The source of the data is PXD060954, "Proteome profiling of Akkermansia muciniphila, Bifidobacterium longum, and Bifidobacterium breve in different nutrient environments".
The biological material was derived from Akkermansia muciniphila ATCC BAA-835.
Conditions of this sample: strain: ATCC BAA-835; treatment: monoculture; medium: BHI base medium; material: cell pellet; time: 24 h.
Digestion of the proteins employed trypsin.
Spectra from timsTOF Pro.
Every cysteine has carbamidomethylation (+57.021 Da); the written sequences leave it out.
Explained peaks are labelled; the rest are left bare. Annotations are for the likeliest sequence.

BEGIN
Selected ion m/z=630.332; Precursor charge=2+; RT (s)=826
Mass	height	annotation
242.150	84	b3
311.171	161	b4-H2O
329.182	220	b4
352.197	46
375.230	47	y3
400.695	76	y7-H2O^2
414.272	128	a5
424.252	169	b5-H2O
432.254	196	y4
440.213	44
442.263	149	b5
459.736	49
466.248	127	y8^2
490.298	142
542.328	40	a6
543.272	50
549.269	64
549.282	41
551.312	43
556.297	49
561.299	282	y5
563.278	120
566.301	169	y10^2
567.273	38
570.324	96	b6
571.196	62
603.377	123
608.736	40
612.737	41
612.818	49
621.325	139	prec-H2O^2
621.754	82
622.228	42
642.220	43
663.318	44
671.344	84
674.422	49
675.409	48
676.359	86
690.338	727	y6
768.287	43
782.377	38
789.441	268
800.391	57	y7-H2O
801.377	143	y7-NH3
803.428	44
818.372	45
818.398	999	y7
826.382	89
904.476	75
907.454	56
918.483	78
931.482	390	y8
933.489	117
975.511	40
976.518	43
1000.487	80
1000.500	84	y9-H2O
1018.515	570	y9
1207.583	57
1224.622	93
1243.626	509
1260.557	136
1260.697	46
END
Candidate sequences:
* GAISLQEEGSIR: 99%
Calculated monoisotopic mass: 1258.6517 Da
Matched intensity: 60%
Cleavages seen: 8 of 11
Species: Akkermansia muciniphila
Order not shown by the fragments: G1-A2, S10-R12
Probably co-isolated: QGTGEDALTTLR, charge 2, m/z 631.32; its peaks: 490.30 (y4) | 603.38 (y5) | 674.42 (y6) | 789.44 (y7) | 918.48 (y8) | 975.51 (y9)